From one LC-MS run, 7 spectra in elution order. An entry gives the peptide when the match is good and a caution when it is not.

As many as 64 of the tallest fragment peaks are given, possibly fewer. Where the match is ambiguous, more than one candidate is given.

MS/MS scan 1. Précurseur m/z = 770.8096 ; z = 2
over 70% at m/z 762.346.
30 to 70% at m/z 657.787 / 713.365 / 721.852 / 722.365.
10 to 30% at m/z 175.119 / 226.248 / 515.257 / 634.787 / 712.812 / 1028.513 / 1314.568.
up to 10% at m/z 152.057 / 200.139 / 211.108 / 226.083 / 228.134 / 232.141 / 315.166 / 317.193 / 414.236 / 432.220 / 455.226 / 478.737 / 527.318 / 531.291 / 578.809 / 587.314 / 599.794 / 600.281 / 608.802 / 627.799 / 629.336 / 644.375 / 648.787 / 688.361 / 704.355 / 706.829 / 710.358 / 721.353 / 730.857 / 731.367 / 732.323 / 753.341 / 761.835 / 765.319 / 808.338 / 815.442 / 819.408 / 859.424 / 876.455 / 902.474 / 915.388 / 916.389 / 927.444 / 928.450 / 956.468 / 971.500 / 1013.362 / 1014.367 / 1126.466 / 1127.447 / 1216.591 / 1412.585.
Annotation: 175.119 = y1, 478.737 = y8²⁺, 587.314 = y5, 600.281 = y10²⁺, 634.787 = y11-H2O²⁺, 688.361 = y6, 819.408 = y7, 956.468 = y8
First choice: S(ph)SSNEHMTPISDR (prob. 65%); SSS(ph)NEHMTPISDR (prob. 25%)
The peaks do not settle the modification site.

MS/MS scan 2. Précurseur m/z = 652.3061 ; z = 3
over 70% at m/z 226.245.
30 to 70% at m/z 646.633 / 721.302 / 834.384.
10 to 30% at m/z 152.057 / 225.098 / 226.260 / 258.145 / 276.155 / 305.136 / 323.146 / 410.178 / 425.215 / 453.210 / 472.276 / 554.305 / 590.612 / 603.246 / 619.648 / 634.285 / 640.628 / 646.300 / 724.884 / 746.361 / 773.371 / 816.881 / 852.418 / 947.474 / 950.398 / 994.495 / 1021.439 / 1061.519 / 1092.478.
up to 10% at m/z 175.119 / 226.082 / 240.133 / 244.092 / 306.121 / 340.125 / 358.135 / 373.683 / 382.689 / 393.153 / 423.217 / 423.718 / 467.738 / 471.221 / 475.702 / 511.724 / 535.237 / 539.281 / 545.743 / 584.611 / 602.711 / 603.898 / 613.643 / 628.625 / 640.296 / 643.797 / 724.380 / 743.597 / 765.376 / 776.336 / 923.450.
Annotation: 225.098 = int HS, 258.145 = y2-H2O, 276.155 = y2, 305.136 = b3-H2O, 306.121 = b3-NH3, 323.146 = b3, 373.683 = b8-H2O²⁺, 382.689 = b8²⁺, 393.153 = b4-NH3, 410.178 = b4, 423.217 = b9-H2O²⁺, 467.738 = b10²⁺, 472.276 = y4, 475.702 = y8²⁺, 590.612 = y17³⁺, 619.648 = parent-H3PO4³⁺, 628.625 = y18³⁺, 646.300 = parent-H2O³⁺, 646.633 = parent-NH3³⁺, 724.380 = y15-H3PO4²⁺, 746.361 = b8-H2O, 765.376 = y7-H3PO4, 773.371 = y15²⁺, 776.336 = y6, 816.881 = y16²⁺, 852.418 = y8-H3PO4, 923.450 = y9-H3PO4, 950.398 = y8, 994.495 = y10-H3PO4, 1021.439 = y9, 1092.478 = y10
First choice: ANHSPVASVAASSHS(ph)PVEK (prob. 95%)

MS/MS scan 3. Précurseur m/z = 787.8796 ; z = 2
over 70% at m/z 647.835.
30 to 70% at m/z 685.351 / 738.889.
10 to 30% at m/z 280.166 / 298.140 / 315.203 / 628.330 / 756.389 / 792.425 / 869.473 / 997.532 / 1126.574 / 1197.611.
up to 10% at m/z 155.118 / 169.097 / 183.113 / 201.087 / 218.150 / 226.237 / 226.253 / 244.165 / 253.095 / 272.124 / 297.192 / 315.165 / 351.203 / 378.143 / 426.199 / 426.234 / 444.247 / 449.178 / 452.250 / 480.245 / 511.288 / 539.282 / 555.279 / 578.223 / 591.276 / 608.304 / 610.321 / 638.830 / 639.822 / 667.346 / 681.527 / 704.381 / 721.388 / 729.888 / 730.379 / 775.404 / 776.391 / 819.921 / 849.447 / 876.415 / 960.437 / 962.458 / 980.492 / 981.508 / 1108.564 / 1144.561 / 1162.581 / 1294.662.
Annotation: 169.097 = int PA, 183.113 = b2-H3PO4, 201.087 = int AE, 218.150 = y2, 253.095 = a2, 280.166 = b3-H3PO4, 297.192 = y3-H2O, 298.140 = int PAE, 315.203 = y3, 351.203 = b4-H3PO4, 378.143 = b3, 426.199 = int PAEQ, 426.234 = y4-H2O, 444.247 = y4, 449.178 = b4, 480.245 = b5-H3PO4, 539.282 = int PAEQL, 555.279 = y11-NH3²⁺, 578.223 = b5, 608.304 = b6-H3PO4, 610.321 = y6-H2O, 628.330 = y6, 638.830 = y13-H2O²⁺, 647.835 = y13²⁺, 667.346 = y7-H2O, 685.351 = y7, 704.381 = y14²⁺, 721.388 = b7-H3PO4, 738.889 = parent-H3PO4²⁺, 756.389 = y8, 792.425 = b8-H3PO4, 849.447 = b9-H3PO4, 869.473 = y9, 997.532 = y10, 1108.564 = y11-H2O, 1126.574 = y11, 1162.581 = b12-H3PO4, 1197.611 = y12, 1294.662 = y13
First choice: S(ph)LPAEQLAGPSEPAK (prob. 99%)

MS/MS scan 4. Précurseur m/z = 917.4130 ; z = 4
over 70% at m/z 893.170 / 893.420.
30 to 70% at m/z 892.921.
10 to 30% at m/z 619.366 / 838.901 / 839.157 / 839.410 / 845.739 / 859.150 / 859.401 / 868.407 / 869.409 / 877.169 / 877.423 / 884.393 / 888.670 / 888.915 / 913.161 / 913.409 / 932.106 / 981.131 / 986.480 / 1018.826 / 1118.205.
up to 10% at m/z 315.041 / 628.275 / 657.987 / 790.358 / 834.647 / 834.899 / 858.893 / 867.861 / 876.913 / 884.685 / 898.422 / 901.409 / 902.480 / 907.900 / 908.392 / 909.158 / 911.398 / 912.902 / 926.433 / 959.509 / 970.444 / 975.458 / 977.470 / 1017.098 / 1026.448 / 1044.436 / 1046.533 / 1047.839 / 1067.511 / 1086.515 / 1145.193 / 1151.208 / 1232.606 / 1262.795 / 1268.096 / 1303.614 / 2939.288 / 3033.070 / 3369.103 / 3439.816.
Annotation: 315.041 = b2, 619.366 = y5, 628.275 = b7-H3PO4, 657.987 = y20³⁺, 838.901 = y34⁴⁺, 839.157 = y34⁴⁺ isotope, 839.410 = y34⁴⁺ 2nd isotope, 845.739 = y25³⁺, 869.409 = y26³⁺, 892.921 = parent-H3PO4⁴⁺, 893.170 = parent-H3PO4⁴⁺ isotope, 893.420 = parent-H3PO4⁴⁺ 2nd isotope, 898.422 = y27³⁺, 901.409 = parent-CH4SO⁴⁺, 902.480 = y8, 912.902 = parent-H2O⁴⁺, 913.161 = parent-NH3⁴⁺, 913.409 = parent-NH3⁴⁺ isotope, 932.106 = y28³⁺, 959.509 = y9, 977.470 = y20-H2O²⁺, 981.131 = y29³⁺, 986.480 = y20²⁺, 1018.826 = y30³⁺, 1044.436 = b21-NH3²⁺, 1046.533 = y10, 1047.839 = y31³⁺, 1118.205 = y34³⁺, 1232.606 = y12, 1268.096 = y25²⁺, 1303.614 = y26²⁺
First choice: M(ox)S(ph)PGGSIFTSAPNQSHPPGSASDKGESGPGEPPHLR (prob. 80%); none of these (prob. 20%)

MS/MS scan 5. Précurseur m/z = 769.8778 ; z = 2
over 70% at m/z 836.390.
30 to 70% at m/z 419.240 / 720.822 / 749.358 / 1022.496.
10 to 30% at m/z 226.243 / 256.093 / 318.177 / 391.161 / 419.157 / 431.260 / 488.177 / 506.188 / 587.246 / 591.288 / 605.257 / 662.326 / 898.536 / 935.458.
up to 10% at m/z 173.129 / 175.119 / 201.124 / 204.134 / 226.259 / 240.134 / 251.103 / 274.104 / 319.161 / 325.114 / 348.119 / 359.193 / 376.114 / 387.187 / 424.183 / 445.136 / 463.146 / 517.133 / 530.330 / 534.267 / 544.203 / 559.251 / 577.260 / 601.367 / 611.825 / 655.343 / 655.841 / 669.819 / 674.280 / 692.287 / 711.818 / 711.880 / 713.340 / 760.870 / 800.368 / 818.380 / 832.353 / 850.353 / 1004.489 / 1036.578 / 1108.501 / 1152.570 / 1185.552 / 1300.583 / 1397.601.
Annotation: 173.129 = a2, 201.124 = b2, 204.134 = y2, 240.134 = b3-H2O, 318.177 = y3, 359.193 = a4, 387.187 = b4, 431.260 = y4, 530.330 = y5, 601.367 = y6, 669.819 = y13²⁺, 713.340 = y14²⁺, 760.870 = parent-H2O²⁺, 898.536 = y9, 1108.501 = b11, 1152.570 = y11
First choice: ISGESS(ph)PSLAVINGK (prob. 65%); ISGES(ph)SPSLAVINGK (prob. 25%)
The peaks do not settle the modification site.

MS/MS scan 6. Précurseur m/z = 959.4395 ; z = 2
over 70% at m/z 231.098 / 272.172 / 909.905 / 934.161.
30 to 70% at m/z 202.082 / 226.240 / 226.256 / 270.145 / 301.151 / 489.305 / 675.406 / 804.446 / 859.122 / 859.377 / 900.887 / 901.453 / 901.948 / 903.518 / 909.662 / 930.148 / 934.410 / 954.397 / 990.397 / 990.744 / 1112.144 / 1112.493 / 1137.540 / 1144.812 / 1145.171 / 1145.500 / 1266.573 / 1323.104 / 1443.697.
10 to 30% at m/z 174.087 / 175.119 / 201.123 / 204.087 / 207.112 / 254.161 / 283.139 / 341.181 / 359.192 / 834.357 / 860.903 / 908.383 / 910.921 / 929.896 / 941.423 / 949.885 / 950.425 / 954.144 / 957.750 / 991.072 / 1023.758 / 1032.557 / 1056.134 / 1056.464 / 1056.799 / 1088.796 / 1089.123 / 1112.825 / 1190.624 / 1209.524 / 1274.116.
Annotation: 201.123 = b2, 270.145 = b3-H2O, 341.181 = b4-H2O, 359.192 = b4, 489.305 = y5, 675.406 = y7, 804.446 = y8, 859.377 = y17²⁺, 903.518 = y9, 950.425 = parent-H2O²⁺, 1032.557 = y10, 1145.500 = b12-H3PO4, 1190.624 = y12
First choice: ISSAS(ph)SDGTEVESVGTAIK (prob. 50%); ISSASS(ph)DGTEVESVGTAIK (prob. 35%)
The peaks do not settle the modification site.

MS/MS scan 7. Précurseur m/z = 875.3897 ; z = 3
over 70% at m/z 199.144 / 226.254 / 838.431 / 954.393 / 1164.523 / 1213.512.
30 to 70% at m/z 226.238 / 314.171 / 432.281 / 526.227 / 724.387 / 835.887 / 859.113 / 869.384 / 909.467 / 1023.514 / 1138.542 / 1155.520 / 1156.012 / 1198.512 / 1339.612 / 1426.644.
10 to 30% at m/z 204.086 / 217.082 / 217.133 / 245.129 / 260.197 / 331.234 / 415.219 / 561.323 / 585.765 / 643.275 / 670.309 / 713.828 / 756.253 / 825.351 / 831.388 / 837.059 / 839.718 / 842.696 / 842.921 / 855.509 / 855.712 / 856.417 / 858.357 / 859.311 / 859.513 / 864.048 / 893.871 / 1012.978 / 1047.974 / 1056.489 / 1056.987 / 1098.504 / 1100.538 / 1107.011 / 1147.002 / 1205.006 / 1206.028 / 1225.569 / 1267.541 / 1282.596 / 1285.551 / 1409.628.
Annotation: 199.144 = b2, 217.082 = int DT, 217.133 = int PF-CO, 245.129 = int PF, 260.197 = y2, 314.171 = b3, 331.234 = y3, 415.219 = b4, 432.281 = y4, 526.227 = b9²⁺, 561.323 = y5, 643.275 = b11²⁺, 670.309 = y13²⁺, 713.828 = y14²⁺, 724.387 = y6, 825.351 = b7, 835.887 = y16²⁺, 838.431 = y7, 856.417 = b8-H3PO4, 858.357 = b16²⁺, 869.384 = parent-H2O³⁺, 893.871 = b17²⁺, 909.467 = y8, 954.393 = b8, 1012.978 = y19-H3PO4²⁺, 1023.514 = y9, 1056.489 = y20-H3PO4²⁺, 1056.987 = y20-H3PO4²⁺ isotope, 1100.538 = b10-H3PO4, 1107.011 = y21-H3PO4²⁺, 1138.542 = y10, 1147.002 = y21-H2O²⁺, 1164.523 = y22-H3PO4²⁺, 1198.512 = b10, 1205.006 = y22-NH3²⁺, 1213.512 = y22²⁺, 1225.569 = y11, 1267.541 = b11-H2O, 1282.596 = y12, 1285.551 = b11, 1339.612 = y13, 1409.628 = y14-NH3, 1426.644 = y14
First choice: VVDTSS(ph)REPFSGGSDNANYETALK (prob. 70%); VVDTS(ph)SREPFSGGSDNANYETALK (prob. 25%)
The peaks do not settle the modification site.

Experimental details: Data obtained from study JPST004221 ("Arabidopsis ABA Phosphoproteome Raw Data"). The sample was obtained from Arabidopsis thaliana. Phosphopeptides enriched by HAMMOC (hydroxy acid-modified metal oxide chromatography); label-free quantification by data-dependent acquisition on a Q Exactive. Proteins were digested with trypsin. Instrument: Q Exactive; fragmentation: HCD.